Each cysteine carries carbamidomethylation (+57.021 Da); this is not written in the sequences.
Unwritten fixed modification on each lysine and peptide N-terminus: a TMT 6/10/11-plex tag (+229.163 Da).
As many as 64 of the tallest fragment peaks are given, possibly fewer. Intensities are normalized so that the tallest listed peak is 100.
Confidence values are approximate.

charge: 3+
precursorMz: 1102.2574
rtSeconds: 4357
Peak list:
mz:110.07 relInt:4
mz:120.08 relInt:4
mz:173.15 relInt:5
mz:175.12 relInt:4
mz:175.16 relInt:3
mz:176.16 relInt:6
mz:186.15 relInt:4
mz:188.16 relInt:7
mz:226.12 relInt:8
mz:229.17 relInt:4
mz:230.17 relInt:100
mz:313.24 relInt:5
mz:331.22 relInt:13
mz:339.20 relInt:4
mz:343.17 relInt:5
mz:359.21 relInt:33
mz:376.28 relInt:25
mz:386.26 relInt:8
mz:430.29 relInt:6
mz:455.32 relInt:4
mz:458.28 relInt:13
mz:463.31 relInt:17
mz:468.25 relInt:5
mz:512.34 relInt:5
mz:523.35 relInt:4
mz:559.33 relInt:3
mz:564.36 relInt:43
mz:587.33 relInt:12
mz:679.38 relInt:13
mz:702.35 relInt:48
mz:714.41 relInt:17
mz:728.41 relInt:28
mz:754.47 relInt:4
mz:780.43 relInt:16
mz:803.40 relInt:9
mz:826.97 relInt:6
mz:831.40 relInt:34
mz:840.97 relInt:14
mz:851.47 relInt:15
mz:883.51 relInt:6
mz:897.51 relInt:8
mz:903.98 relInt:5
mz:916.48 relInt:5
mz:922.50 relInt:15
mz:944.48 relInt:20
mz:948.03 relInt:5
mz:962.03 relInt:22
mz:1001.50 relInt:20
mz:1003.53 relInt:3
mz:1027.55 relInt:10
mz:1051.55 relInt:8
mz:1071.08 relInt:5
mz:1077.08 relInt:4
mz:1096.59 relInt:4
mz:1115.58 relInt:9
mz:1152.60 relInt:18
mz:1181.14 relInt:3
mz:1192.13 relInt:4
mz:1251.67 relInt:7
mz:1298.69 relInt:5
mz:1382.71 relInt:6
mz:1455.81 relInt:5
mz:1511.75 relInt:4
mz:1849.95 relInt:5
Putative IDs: {"EVEDELGPKPQLEMVTEAATDTSK": "99%"}
Modified residues: only the fixed ones
Molecular formula: C134[13C]12H241N30[15N]3O50S
Precursor error: +4.2 ppm
Intensity explained: 84%
Bonds covered: 21 of 23
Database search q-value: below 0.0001
Protein match: Lon protease homolog, mitochondrial (Lonp1, Q8CGK3)
Location: 234-257
Measured neutral mass: 3303.750 Da
Peak identities: whole tag (230.17); b4 (702.35); y3 (564.36); b5 (831.40); b1 (359.21); b9²⁺ (728.41); y1 (376.28); b13²⁺ (962.03); b7 (1001.50); b6 (944.48); y9 (1152.60); y2 (463.31); y5 (780.43); y7 (922.50); y6 (851.47); b11²⁺ (840.97); y4 (679.38); b2 (458.28); a1 (331.22); b3 (587.33); b14²⁺ (1027.55); a5 (803.40); int. PQ (226.12); y8 (1051.55); b12²⁺ (897.51); y10 (1251.67); a2 (430.29); y11 (1382.71); int. GPK (512.34); int. PQLE (468.25); y15 (1849.95); b9 (1455.81); a6 (916.48); b15²⁺ (1077.08); parent-NH3³⁺ (1096.59); int. PK (455.32); y12 (1511.75); int. PQL (339.20); b17²⁺ (1192.13); a3 (559.33); y18²⁺ (1181.14)

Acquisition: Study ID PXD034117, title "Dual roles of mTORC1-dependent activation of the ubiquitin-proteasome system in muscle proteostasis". The sample under study is from Mus musculus. Recorded for this sample: material: skeletal muscle. Digestion was done with trypsin. Measured on Q Exactive HF.